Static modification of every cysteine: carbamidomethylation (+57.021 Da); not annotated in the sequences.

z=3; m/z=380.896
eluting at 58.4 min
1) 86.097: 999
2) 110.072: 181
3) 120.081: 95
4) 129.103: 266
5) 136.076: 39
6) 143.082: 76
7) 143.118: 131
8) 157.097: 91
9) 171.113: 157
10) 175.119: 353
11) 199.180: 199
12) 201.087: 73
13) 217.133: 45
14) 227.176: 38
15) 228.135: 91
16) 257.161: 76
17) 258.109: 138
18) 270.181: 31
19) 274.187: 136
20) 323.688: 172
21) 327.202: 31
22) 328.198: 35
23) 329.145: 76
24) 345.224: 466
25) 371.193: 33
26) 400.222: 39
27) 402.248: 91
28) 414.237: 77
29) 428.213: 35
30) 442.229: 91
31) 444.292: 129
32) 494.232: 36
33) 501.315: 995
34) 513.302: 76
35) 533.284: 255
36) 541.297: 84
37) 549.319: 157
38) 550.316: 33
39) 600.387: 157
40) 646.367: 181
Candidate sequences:
  VAAEGLVGVAVR [very strong]
Formula: C50H89N15O15; Monoisotopic mass: 1139.6663 Da; Backbone bonds with an ion: 9 of 11; Source protein: Elongation factor Ts (tsf, A1B8E8); Location: 55-66; Protein's organism: Paracoccus denitrificans; Precursor neutral mass: 1139.666 Da
Fragment matches: 175.119 y1+ | 274.187 y2+ | 345.224 y3+ | 444.292 y4+ | 501.315 y5+ | 600.387 y6+ | 171.113 b2+ | 371.193 b4+ | 428.213 b5+ | 541.297 b6+ | 257.161 y2-NH3+ | 328.198 y3-NH3+ | 143.118 a2+ | 400.222 a5+ | 513.302 a6+ | 129.103 int(VG-CO) | 143.082 int(AA) | 157.097 int(VG) | 201.087 int(AE) | 228.135 int(GVA) | 258.109 int(AEG) | 270.181 int(GLV) | 327.202 int(GLVG) | 329.145 int(AAEG) | 86.097 imm L/I

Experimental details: Sampled organism(s): Paracoccus denitrificans PD1222. Experimental condition: strain: PD1222; material: cells; time: mid-exponential phase; extract: SDS lysate, tryptic peptides (SP3). Digestion was done with trypsin. MS/MS acquired on Q Exactive.